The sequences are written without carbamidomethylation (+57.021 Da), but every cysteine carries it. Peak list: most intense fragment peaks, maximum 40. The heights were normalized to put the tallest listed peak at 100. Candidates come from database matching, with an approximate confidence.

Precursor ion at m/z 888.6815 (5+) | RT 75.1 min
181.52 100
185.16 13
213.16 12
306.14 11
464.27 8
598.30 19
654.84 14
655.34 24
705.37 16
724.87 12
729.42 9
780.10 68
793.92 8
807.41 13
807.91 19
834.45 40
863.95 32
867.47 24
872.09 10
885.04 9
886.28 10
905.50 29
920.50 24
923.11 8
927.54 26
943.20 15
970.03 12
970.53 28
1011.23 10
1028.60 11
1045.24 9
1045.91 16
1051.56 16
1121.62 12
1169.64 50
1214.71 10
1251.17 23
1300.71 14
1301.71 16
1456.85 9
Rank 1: VIEKHSSVEGEITGFLLVYPLCYIHVIEGKTPQLMAVLR
P(correct): 90%
Not ruled out: n/a
Precursor error: -1.9 ppm | Intensity explained: 59% | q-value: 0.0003 | Organism: Chlamydomonas reinhardtii | Precursor neutral mass: 4438.371 Da
Explained peaks: a2 (185.16); b2 (213.16); int(TGF) (306.14); y8 2+ (464.27); b11 2+ (598.30); b12 2+ (654.84); b13 2+ (705.37); b14-H2O 2+ (724.87); y20 3+ (780.10); b15 2+ (807.41); b15 2+ isotope (807.91); y21 3+ (834.45); b16 2+ (863.95); y22 3+ (867.47); b17 2+ (920.50); y8 (927.54); b18 2+ (970.03); y9 (1028.60); b19 2+ (1051.56); y20 2+ (1169.64); y21 2+ (1251.17); y22 2+ (1300.71)

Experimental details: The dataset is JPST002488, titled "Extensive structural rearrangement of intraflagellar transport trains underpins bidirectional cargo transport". The origin of the sample is Chlamydomonas reinhardtii. The sample: strain: CC-4422 (dhc1b-3, mt+); genotype: dhc1b-3 temperature-sensitive dynein-2 heavy chain mutant; material: cilia; treatment: 34 °C for 10 hours, in situ DSSO cross-linking; medium: Tris-acetate-phosphate (TAP); extract: DSSO cross-linked peptides, size exclusion chromatography fraction; fraction: SEC B2. The digest was prepared with trypsin. The measurements were made on Orbitrap Eclipse.